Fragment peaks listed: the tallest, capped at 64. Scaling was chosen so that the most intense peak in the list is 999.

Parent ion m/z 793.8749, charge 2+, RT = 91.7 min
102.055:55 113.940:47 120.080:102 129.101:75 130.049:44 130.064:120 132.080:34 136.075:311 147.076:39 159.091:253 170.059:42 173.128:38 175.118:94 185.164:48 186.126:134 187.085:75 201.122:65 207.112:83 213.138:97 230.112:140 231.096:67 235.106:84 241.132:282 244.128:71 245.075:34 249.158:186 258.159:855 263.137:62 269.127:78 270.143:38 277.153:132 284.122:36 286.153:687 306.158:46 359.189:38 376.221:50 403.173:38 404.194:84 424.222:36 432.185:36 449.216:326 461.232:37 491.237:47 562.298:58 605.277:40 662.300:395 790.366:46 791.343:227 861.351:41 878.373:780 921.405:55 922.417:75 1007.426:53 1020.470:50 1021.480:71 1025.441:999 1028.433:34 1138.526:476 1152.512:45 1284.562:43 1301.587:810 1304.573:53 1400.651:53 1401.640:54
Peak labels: 102.055 Imm-E, 120.080 Imm-F, 136.075 Imm-Y, 159.091 Imm-W, 175.118 y1, 207.112 int(FS-CO), 235.106 int(FS), 249.158 int(YL-CO), 258.159 a2, 263.137 int(VY), 277.153 int(YL), 286.153 b2, 306.158 y2, 376.221 int(VYL), 403.173 y3-NH3, 424.222 int(YLF), 449.216 b3, 491.237 y4, 562.298 b4, 605.277 y5, 662.300 y6, 791.343 y7, 861.351 y8-NH3, 878.373 y8, 1007.426 y9-H2O, 1025.441 y9, 1138.526 y10, 1284.562 y11-NH3, 1301.587 y11, 1400.651 y12
Candidate sequences:
- WVYLFSEGNANMR (prob. 99%)
Formula: C72H103N19O20S; Calculated monoisotopic mass: 1585.7347 Da; Error: +0.3 ppm; Share of listed intensity explained: 76%; Source protein: Pyruvate, phosphate dikinase (ppdK, A0ABX6JF43)

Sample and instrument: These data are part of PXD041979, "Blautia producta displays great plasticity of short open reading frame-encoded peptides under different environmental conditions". The sample is from Blautia producta ATCC 27340 = DSM 2950. Sample details: strain: DSM 2950; genome: CP039126; material: cells; time: exponential phase; medium: YCFA; extract: low-molecular-weight fraction, basic depletion (ACN/TEAB). The proteins had been digested by trypsin. Fragmentation by HCD.